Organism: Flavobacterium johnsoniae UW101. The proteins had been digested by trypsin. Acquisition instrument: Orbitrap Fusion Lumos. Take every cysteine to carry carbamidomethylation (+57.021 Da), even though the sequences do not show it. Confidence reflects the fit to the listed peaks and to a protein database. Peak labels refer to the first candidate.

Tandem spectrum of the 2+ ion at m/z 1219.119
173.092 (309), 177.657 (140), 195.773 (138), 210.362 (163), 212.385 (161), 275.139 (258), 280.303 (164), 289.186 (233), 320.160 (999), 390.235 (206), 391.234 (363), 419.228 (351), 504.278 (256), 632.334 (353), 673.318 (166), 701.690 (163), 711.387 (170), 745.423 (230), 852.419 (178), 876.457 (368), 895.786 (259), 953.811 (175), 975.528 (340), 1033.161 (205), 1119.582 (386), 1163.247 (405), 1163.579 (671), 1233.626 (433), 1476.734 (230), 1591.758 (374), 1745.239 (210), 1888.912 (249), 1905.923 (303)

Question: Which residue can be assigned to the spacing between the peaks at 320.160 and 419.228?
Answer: The spacing of 99.068 matches valine (V), whose residue mass is 99.068.

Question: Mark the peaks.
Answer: 289.186: y(3) +AAK, 390.235: y(4) +T, 504.278: y(5) +N, 632.334: y(6) +Q, 745.423: y(7) +L, 876.457: y(8) +M, 975.528: y(9) +V, 1119.582: y(11) +GS, 1233.626: y(12) +N, 1476.734: y(14) +DK, 1591.758: y(15) +D, 1905.923: y(18) +SNI, 173.092: b(2) +TA, 320.160: b(3) +F, 419.228: b(4) +V, 1888.912: y(18)-17, 391.234: a(4)

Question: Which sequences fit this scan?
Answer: TAFVLSNIDDKNGSVMLQNTAAK 99%

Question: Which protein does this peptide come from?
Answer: UDP-N-acetylmuramoyl-L-alanyl-D-glutamate--2,6-diaminopimelate ligase (murE, A5FIX9), residues 231 to 253.

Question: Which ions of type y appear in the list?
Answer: y3, y4, y5, y6, y7, y8, y9, y11, y12, y14, y15 and y18.

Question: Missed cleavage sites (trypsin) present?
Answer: The number of missed sites is 1: after K11.